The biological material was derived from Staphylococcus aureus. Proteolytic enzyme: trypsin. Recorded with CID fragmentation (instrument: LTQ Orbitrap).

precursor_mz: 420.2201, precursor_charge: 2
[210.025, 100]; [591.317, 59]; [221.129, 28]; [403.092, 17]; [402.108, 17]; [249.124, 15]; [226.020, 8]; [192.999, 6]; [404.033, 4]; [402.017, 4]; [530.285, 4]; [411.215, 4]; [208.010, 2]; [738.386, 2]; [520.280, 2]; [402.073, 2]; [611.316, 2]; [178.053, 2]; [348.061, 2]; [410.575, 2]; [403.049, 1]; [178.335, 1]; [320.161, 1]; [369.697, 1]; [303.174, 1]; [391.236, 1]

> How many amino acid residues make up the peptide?
Peptide length = 7 residues.

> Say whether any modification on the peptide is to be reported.
No, none.

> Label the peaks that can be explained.
221.13 → a2
249.12 → b2
320.16 → b3
369.70 → y6(2+)
391.24 → y3
411.22 → p-H2O(2+)
520.28 → y4
591.32 → y5
738.39 → y6

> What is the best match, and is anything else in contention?
TFAELMK (confidence 0.99)

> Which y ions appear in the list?
y3, y4, y5 and y6.

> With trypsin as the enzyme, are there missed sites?
None were missed.

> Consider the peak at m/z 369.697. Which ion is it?
m/z 369.697 is identified as y6(2+), representing the last 6 residues (FAELMK), charge 2+.